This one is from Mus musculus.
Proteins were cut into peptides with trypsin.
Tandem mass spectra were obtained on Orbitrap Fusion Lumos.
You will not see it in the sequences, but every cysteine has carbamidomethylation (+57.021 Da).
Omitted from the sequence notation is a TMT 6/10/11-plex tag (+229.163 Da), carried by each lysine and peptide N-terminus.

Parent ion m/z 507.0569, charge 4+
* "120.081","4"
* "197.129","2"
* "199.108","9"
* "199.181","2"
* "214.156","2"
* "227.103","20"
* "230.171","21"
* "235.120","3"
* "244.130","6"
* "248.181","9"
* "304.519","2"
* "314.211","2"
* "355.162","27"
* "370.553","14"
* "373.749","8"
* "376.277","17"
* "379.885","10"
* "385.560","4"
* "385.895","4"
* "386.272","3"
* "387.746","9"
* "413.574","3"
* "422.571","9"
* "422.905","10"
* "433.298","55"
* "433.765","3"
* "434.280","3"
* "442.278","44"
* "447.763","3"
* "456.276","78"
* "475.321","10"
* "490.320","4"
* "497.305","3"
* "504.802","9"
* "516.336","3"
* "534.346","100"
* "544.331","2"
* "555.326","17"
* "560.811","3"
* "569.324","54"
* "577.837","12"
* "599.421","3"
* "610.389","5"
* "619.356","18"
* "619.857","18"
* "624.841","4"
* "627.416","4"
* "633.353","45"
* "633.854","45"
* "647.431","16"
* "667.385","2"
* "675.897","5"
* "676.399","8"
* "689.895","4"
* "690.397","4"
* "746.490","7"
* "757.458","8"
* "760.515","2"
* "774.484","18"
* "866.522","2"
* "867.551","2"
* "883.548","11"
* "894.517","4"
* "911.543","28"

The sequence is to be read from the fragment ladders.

Precursor at m/z 507.0569 and 4+, hence neutral mass 2024.198 Da.

The y series goes from the C-terminus, and its starting value is water plus a proton (19.018):
y1 376.277: +357.259 = K(+229.16)
y2 433.298: +57.021 = G
y3 534.346: +101.048 = T
y4 647.431: +113.085 = L/I
y5 760.515: +113.084 = L/I
Step from the final y ion to the whole peptide (MH+): 1264.69 = a gap (residues unknown)

b-ion series, N-terminus onward, starting at 1.007 (a proton):
b1 386.272: +385.265 = R with the terminal +229.16
b3 627.416: +241.144 = possibly L/I + Q (order not shown)
b4 774.484: +147.068 = F
b5 911.543: +137.059 = H

Given the precursor mass, the b ion at 911.543 and the y ion at 760.515 break bonds that are 354.16 apart: a gap (residues unknown)

So far the sequence reads R[241.144]FH[354.16]LLTGK, with masses in place of the unread parts. Read L as L or I.

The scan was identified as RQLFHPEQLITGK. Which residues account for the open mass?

QL weighs 241.143, for the gap of 241.144.
PEQ weighs 354.154, for the gap of 354.16.
Its calculated mass is 2024.194 Da, and the precursor gives 2024.198.

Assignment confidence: 99%
Marked peaks:
y1: 376.28
y2: 433.30
y3: 534.35
y4: 647.43
y5: 760.52
b1: 386.27
b3: 627.42
b3++: 314.21
b4: 774.48
b4++: 387.75
b5: 911.54
b5++: 456.28
b5+++: 304.52
b6++: 504.80
b7++: 569.32
b7+++: 379.89
b8++: 633.35
b8+++: 422.57
b9++: 689.90
y3-H2O: 516.34
b2-NH3: 497.31
b3-NH3: 610.39
b4-NH3: 757.46
b5-NH3: 894.52
b5-NH3++: 447.76
b7-NH3++: 560.81
b8-NH3++: 624.84
a3: 599.42
a4: 746.49
a5: 883.55
int. PE-CO: 199.11
int. PE: 227.10
int. HP: 235.12
int. PEQ: 355.16
imm. F: 120.08
tag ion: 230.17
b8+++ M+1: 422.91
b8++ M+1: 633.85
b9++ M+1: 690.40